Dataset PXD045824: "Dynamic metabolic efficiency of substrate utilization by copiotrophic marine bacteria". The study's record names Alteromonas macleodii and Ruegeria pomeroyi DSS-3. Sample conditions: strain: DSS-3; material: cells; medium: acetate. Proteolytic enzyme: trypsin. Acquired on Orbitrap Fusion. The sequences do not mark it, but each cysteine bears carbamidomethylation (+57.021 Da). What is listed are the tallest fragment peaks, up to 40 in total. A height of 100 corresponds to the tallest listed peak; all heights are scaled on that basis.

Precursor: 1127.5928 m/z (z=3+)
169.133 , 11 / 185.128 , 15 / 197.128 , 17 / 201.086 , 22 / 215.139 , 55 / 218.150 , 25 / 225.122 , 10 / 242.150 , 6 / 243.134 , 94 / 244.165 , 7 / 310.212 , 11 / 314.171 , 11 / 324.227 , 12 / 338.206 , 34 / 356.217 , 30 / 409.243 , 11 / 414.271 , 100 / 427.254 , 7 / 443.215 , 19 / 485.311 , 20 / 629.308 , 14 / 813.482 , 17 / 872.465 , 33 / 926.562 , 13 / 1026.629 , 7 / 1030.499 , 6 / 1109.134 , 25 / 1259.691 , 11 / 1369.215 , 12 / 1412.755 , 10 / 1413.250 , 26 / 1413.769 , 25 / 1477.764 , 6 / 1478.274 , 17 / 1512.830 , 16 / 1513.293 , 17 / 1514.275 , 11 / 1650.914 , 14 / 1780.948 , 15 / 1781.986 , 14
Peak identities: y4+ = 414.271, b2+ = 243.134, a2+ = 215.139, b3-H2O+ = 338.206, b3+ = 356.217, y27++ = 1413.250, y2+ = 218.150, y21++ = 1109.134, internal AE = 201.086, y5+ = 485.311, y28++ 13C = 1478.274, y29++ = 1513.293, internal PV = 197.128, y8+ = 813.482, internal IA = 185.128, y17+ = 1780.948, y9+ = 926.562, internal PIL = 324.227, internal IAE = 314.171, b4-H2O+ = 409.243, y24++ = 1259.691, internal PV-CO = 169.133, b2-H2O+ = 225.122, b4+ = 427.254, y28++ = 1477.764
Suggested sequence: ELIAESGYN(+0.98)GEPILLMHSTDLAVLTNLAPVAK
Conf.: 80%
Close rivals: n/a